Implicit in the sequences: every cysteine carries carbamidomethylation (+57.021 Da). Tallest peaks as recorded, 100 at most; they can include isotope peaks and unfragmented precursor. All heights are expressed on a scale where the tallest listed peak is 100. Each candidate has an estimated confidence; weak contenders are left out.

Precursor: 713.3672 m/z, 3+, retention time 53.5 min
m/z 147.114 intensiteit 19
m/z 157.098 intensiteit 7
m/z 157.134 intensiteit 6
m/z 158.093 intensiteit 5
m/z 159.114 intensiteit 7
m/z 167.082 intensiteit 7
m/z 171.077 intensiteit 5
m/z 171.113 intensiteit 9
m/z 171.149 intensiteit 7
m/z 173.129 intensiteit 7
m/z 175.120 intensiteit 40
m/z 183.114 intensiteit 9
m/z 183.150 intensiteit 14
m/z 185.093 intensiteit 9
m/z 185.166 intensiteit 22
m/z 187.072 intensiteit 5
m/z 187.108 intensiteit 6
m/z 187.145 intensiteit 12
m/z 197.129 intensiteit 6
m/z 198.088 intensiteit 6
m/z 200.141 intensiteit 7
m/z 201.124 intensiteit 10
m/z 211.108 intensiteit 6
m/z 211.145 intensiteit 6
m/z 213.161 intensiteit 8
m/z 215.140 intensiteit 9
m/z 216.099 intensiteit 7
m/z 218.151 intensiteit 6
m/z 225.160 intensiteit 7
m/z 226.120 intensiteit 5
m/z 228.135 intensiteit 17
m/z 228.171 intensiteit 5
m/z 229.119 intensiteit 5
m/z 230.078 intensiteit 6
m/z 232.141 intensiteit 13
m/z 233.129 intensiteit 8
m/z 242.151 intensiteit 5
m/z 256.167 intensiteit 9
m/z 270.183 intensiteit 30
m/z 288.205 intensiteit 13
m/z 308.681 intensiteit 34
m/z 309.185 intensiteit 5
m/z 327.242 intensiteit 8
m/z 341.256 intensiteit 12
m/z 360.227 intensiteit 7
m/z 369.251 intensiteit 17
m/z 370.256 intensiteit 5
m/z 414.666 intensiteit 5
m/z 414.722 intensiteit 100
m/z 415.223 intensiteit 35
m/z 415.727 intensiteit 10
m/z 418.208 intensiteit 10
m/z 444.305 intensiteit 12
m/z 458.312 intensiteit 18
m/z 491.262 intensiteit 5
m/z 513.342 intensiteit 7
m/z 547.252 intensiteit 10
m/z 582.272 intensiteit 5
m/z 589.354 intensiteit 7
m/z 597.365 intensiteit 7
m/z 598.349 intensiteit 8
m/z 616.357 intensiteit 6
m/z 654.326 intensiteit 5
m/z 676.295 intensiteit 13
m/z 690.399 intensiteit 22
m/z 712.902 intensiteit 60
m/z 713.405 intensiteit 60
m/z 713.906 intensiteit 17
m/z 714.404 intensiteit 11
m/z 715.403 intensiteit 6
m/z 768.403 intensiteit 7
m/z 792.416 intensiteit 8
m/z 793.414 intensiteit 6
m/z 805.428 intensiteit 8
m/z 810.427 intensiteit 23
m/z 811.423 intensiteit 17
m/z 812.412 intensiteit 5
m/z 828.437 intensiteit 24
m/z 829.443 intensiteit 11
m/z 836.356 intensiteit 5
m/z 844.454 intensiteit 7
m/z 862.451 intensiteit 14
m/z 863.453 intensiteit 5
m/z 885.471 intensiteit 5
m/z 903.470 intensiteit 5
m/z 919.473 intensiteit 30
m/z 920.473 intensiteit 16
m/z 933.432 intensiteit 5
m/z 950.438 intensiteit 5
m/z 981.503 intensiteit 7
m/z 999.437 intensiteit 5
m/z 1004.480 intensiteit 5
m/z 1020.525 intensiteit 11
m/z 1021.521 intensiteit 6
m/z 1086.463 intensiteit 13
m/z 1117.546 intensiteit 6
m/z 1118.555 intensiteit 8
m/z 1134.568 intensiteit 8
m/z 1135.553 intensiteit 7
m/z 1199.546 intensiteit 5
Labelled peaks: y1-17 (158.093), y1 (175.120), int. TGG-18 (198.088), b2-17 (211.145), int. TGG (216.099), b2 (228.171), int. GGD (230.078), y2 (288.205), b3 (327.242), y4 (458.312), b5 (513.342), y5 (589.354), y6 (690.399), y7 (805.428), y8 (862.451), y8 M+1 (863.453), b9-18 (885.471), y9 (919.473), y9 M+1 (920.473), y10 (1020.525), y10 M+1 (1021.521), y11-17 (1117.546), y11-17 M+1 (1118.555), y11 (1134.568)
Shortlist: {"KVVSVSDSTTNTGGDTMGIIR": "99%"}
Calculated monoisotopic mass: 2137.0685 Da | Cleavages seen: 13 of 20 | Protein: Uncharacterized protein (KsCSTR_48360, Q1PVQ6) | Species: Kuenenia stuttgartiensis | Neutral mass: 2137.080 Da | Termini: one end was not made by the enzyme | Stretches of unproven order: K1-V2, S4-V5, S6-T10, G18-I19

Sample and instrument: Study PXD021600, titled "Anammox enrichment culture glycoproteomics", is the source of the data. Organisms in this study: Candidatus Kuenenia stuttgartensis and Candidatus Brocadia sapporoensis. The sample: material: enrichment culture biomass. The protease used was trypsin. Which instrument and fragmentation? Q Exactive and HCD.